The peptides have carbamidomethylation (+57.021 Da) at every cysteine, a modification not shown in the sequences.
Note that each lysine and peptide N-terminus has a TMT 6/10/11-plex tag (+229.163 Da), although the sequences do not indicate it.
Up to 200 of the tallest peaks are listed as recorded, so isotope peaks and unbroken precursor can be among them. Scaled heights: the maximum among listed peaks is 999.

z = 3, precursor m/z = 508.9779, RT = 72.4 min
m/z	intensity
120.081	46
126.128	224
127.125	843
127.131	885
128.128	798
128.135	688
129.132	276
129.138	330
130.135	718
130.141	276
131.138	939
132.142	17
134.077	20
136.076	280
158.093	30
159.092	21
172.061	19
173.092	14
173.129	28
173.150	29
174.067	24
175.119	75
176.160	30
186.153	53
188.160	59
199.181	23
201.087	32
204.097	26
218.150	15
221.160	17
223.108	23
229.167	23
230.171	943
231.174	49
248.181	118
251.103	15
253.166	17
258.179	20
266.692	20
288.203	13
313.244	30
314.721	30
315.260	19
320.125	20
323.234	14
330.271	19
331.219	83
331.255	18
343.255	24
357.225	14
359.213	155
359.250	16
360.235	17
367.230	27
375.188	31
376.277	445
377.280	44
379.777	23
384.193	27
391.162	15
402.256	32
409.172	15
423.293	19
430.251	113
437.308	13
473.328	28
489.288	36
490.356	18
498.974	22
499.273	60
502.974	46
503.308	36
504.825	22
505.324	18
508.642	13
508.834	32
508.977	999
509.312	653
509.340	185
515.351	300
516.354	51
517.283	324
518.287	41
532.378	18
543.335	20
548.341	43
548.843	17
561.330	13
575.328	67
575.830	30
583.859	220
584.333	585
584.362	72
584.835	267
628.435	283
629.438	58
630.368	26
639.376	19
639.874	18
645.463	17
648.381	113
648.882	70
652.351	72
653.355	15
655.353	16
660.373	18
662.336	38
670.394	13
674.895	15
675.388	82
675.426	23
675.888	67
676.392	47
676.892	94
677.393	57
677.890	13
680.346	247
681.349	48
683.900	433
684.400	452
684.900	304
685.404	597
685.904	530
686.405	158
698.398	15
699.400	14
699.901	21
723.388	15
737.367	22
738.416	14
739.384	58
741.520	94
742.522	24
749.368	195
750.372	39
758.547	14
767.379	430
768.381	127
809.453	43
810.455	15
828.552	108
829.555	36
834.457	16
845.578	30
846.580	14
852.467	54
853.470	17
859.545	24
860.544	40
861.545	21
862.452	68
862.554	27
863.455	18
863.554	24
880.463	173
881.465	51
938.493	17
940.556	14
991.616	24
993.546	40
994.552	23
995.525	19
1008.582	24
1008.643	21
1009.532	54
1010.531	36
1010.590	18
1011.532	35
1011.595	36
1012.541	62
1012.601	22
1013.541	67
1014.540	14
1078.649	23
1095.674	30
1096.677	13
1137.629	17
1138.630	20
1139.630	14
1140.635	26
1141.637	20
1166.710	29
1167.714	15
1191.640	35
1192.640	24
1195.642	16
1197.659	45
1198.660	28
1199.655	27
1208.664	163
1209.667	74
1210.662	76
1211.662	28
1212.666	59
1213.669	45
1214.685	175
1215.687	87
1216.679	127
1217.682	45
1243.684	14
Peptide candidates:
1) EASYSLIRK: 0.99
Modified residues: only the fixed ones | Formula: C63[13C]8H119N15[15N]2O19 | Precursor error: +2.7 ppm | Share of listed intensity explained: 66% | Bond coverage: 8 of 8 | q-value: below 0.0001 | Protein match: Heterochromatin protein 1-binding protein 3 (Hp1bp3, Q3TEA8) | Location: 275-283 | Protein's organism: Mus musculus
Marked peaks: y1 376.277, y2 532.378, y2++ 266.692, y3 645.463, y3++ 323.234, y4 758.547, y4++ 379.777, y5 845.578, y5++ 423.293, y6 1008.643, y6++ 504.825, y7 1095.674, y7++ 548.341, y8 1166.710, y8++ 583.859, b1 359.213, b2 430.251, b3 517.283, b4 680.346, b5 767.379, b6 880.463, b7 993.546, b8++ 575.328, y1-NH3 359.250, y2-NH3 515.351, y2-NH3++ 258.179, y3-NH3 628.435, y3-NH3++ 314.721, y4-NH3 741.520, y5-NH3 828.552, y6-NH3 991.616, y7-NH3 1078.649, b3-H2O 499.273, b4-H2O 662.336, b5-H2O 749.368, b6-H2O 862.452, a1 331.219, a2 402.256, a3 489.288, a4 652.351, a5 739.384, a6 852.467, precursor-H2O+++ 502.974, precursor+++ 508.977, int. SY-CO 223.108, int. SY 251.103, int. ASYS 409.172, immonium Y 136.076, cleaved tag 230.171, tag reporter 126.128, tag reporter 127.125, tag reporter 127.131, tag reporter 128.128, tag reporter 128.135, tag reporter 129.132, tag reporter 129.138, tag reporter 130.135, tag reporter 130.141, tag reporter 131.138, tag reporter iso1 132.142, cleaved tag iso1 231.174, y1 iso1 377.280, precursor-H2O+++ iso1 503.308, y6++ iso1 505.324, precursor+++ iso1 509.312, y2-NH3 iso1 516.354, b3 iso1 518.287, y7++ iso1 548.843, b8++ iso1 575.830, y8++ iso1 584.362, y3-NH3 iso1 629.438, a4 iso1 653.355, b4 iso1 681.349, y4-NH3 iso1 742.522, b5-H2O iso1 750.372, b5 iso1 768.381, y5-NH3 iso1 829.555, y5 iso1 846.580, a6 iso1 853.470, b6-H2O iso1 863.455, b6 iso1 881.465, b7 iso1 994.552, y7 iso1 1096.677, y8 iso1 1167.714

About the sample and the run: The sample comes from Mus musculus. Sample details: material: spinal cord, Triton X-100 insoluble fraction; extract: 0.5% Triton X-100 insoluble fraction. Digestion: trypsin. Analysis was carried out on Orbitrap Fusion Lumos.